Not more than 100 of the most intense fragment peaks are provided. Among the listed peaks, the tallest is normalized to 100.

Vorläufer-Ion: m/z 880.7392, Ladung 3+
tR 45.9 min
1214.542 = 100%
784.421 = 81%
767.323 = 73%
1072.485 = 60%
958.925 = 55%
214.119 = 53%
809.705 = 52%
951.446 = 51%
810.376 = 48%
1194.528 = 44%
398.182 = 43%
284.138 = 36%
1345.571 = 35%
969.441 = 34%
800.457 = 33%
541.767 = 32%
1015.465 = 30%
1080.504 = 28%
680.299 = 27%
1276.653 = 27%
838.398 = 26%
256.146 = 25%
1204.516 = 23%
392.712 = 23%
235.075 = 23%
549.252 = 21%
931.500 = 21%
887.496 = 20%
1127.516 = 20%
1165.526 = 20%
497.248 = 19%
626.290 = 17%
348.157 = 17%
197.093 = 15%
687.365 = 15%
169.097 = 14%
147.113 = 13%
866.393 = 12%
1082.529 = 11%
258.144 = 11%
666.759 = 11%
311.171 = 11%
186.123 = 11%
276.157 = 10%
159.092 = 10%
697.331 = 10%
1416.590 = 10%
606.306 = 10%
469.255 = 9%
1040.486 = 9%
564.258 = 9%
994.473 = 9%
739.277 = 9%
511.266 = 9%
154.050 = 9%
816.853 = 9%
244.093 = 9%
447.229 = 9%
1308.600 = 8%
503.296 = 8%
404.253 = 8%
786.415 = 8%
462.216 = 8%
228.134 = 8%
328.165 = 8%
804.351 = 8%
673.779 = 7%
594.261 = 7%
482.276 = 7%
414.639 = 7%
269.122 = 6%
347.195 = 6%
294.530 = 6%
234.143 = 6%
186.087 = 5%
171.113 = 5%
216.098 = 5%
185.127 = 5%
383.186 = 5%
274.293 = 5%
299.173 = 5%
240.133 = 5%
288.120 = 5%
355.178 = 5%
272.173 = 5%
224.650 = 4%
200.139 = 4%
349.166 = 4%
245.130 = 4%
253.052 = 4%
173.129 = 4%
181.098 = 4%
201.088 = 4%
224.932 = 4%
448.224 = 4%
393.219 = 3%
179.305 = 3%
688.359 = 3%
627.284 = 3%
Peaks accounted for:
y1+ 147.113
immonium W 159.092
a2+ 186.123
b2-NH3+ 197.093
b2+ 214.119
y2-H2O+ 258.144
y2+ 276.157
b3+ 311.171
int. NPW 398.182
y3+ 404.253
a4+ 469.255
b4+ 497.248
int. PWNI 511.266
y10++ 564.258
b5-NH3+ 594.261
y5+ 606.306
int. PWNID 626.290
int. PWNIDA 697.331
y22+++ 809.705
y7+ 838.398
y18++ 958.925
y8+ 969.441
y19++ 1015.465
y9+ 1040.486
y20++ 1072.485
y10+ 1127.516
y21++ 1165.526
y11+ 1214.542
y12+ 1345.571
Best match: VNPWNIDAVTNAMSSAMTMSDKEK
Chance of being right: 99%
Modified residues: none | Error: -2.7 ppm | Explained intensity: 42% | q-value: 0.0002 | Residues whose order the peaks leave open: V1-N2, D7-A12, T18-M19, S20-D21

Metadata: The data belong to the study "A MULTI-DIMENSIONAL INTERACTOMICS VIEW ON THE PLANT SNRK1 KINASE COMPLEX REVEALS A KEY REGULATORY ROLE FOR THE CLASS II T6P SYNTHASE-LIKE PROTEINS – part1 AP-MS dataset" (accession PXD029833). Derived from Arabidopsis thaliana. Proteins were proteolysed with trypsin.